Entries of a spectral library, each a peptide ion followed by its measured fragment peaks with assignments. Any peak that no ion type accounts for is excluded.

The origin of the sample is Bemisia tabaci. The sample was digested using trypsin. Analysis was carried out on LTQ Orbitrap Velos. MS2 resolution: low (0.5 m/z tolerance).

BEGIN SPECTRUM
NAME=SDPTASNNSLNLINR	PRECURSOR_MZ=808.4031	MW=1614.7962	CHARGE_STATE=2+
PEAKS
454.32[4] [b_5-H2O]
515.30[7] [y_4]
559.15[3] [b_6]
629.35[11] [y_5]
630.37[3] [y_5+i]
673.38[2] [b_7]
698.28[9] [y_13-H2O(2+)]
707.54[100] [y_13(2+)]
742.43[6] [y_6]
743.57[2] [y_6+i]
769.13[2] [b_8-H2O]
770.24[2] [b_8-NH3]
787.31[3] [b_8]
799.59[15] [parent-H2O(2+)]
829.45[7] [y_7]
830.61[3] [y_7+i]
857.38[2] [b_9-NH3]
874.48[2] [b_9]
943.44[7] [y_8]
944.48[4] [y_8+i]
969.42[2] [b_10-H2O]
970.35[3] [b_10-NH3]
987.29[4] [b_10]
1057.41[8] [y_9]
1058.39[3] [y_9+i]
1144.46[19] [y_10]
1145.44[9] [y_10+i]
1214.39[4] [b_12]
1310.44[3] [b_13-NH3]
1311.54[2] [b_13-NH3+i]
1327.50[6] [b_13]
1328.46[4] [b_13+i]
END SPECTRUM
Estimated confidence: 99%

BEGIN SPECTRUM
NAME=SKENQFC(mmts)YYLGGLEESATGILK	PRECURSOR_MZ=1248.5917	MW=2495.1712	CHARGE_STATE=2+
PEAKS
531.38[7] [y_5]
689.40[9] [y_7]
734.40[6] [b_6]
818.57[8] [y_8]
883.42[8] [b_7]
947.47[18] [y_9]
948.52[8] [y_9+i]
1029.40[8] [b_8-NH3]
1046.35[17] [b_8]
1060.56[6] [y_10]
1061.51[5] [y_10+i]
1117.43[26] [y_11]
1118.44[12] [y_11+i]
1156.53[6] [y_12-H2O]
1157.46[8] [y_12-NH3]
1174.50[100] [y_12]
1175.49[54] [y_12+i]
1192.28[6] [b_9-NH3]
1209.28[28] [b_9]
1210.42[17] [b_9+i]
1287.58[57] [y_13]
1288.58[25] [y_13+i]
1305.44[12] [b_10-NH3]
1306.42[7] [b_10-NH3+i]
1322.37[39] [b_10]
1323.39[20] [b_10+i]
1361.30[5] [b_11-H2O]
1379.50[10] [b_11]
1380.38[6] [b_11+i]
1450.65[32] [y_14]
1451.65[29] [y_14+i]
1549.55[15] [b_13]
1550.46[11] [b_13+i]
1613.72[17] [y_15]
1614.63[15] [y_15+i]
1762.59[27] [y_16]
1763.62[32] [y_16+i]
1807.56[10] [b_15]
1808.60[7] [b_15+i]
1909.67[19] [y_17]
1910.64[16] [y_17+i]
END SPECTRUM
Estimated confidence: 99%

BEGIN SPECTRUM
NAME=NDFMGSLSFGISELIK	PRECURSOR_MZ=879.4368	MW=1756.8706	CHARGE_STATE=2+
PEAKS
589.38[34] [y_5]
741.39[43] [y_7-H2O]
759.50[51] [y_7]
834.31[34] [b_8-H2O]
906.48[60] [y_8]
993.47[100] [y_9]
999.50[53] [b_9]
1056.24[26] [b_10]
1106.46[29] [y_10]
1250.52[72] [y_12]
END SPECTRUM
Estimated confidence: 90%